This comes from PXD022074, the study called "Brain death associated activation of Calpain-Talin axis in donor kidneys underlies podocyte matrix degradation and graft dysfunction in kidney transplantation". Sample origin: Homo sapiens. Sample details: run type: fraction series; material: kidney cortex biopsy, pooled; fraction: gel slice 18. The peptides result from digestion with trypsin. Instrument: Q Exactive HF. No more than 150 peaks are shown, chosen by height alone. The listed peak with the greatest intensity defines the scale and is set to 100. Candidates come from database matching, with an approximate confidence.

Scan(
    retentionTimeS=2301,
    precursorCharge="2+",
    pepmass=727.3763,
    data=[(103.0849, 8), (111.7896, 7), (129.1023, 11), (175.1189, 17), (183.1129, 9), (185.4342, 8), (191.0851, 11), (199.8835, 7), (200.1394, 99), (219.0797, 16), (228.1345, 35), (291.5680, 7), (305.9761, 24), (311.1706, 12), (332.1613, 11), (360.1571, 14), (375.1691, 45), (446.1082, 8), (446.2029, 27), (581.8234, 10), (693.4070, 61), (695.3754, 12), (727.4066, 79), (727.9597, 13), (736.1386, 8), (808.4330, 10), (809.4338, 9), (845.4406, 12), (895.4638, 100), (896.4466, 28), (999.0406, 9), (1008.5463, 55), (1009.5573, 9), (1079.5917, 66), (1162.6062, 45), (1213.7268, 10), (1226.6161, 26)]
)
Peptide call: NIM[Oxidation]ALSDGGKLYR
Assignment confidence: 99%
Competing matches: none
Chemical formula: C62H104N18O20S
Theoretical neutral mass: 1452.7395 Da
Mass error: -1.0 ppm
Bond coverage: 7 of 12
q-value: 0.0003
Source protein: Calbindin (CALB1, P05937)
Location: 237-249
Protein's organism: Homo sapiens
Residues whose order the peaks leave open: N1-I2, G8-Y12
Fragment assignments:
mz,ion
175.1189,y1
191.0851,int. M[Oxidation]A-28
200.1394,a2
219.0797,int. M[Oxidation]A
228.1345,b2
311.1706,b3-64
332.1613,int. IM[Oxidation]A
375.1691,b3
446.2029,b4
693.4070,y6
695.3754,parent-64(2+)
808.4330,y7
809.4338,y7 M+1
895.4638,y8
1008.5463,y9
1009.5573,y9 M+1
1079.5917,y10
1226.6161,y11